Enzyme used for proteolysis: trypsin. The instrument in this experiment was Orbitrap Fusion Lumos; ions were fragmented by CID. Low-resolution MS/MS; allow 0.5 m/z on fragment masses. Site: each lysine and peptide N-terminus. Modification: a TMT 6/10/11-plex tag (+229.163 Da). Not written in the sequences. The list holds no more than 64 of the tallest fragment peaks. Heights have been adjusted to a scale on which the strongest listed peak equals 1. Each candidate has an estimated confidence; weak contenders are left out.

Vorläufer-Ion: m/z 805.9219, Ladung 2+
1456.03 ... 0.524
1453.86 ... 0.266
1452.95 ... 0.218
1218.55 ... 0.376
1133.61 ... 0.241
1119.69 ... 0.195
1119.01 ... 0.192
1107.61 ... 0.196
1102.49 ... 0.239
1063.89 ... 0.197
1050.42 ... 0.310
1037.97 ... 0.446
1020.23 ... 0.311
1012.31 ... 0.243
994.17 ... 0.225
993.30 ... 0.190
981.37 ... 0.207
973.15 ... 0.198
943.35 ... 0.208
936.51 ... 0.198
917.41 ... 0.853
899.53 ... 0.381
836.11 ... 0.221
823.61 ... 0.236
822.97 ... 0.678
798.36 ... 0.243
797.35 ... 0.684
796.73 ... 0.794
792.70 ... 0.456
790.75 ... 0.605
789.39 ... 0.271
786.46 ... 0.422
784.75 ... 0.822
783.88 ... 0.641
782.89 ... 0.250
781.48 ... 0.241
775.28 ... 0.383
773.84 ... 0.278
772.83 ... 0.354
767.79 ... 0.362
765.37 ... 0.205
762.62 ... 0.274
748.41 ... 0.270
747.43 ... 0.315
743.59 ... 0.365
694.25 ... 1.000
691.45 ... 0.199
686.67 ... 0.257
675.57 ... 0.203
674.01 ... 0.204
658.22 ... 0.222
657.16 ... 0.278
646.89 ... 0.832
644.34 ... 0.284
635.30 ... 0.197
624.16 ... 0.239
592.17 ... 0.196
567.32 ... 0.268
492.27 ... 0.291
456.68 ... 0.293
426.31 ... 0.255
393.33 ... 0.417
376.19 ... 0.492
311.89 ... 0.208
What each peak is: 917.41 is y(7), 1218.55 is y(10), 393.33 is b(1), 492.27 is b(2), 694.25 is b(4), 936.51 is b(6), 1050.42 is b(7), 796.73 is precursor-H2O(2+)
Plausible peptides:
* YVSDELNTWVR [99%]
Elemental formula: C70[13C]4H112N17[15N]O22; Monoisotopic mass: 1609.8303 Da; Error: -0.7 ppm; Explained intensity: 19%; Bonds covered: 5 of 10; Precursor neutral mass: 1609.829 Da; Stretches of unproven order: S3-D4, E5-L6, T8-R11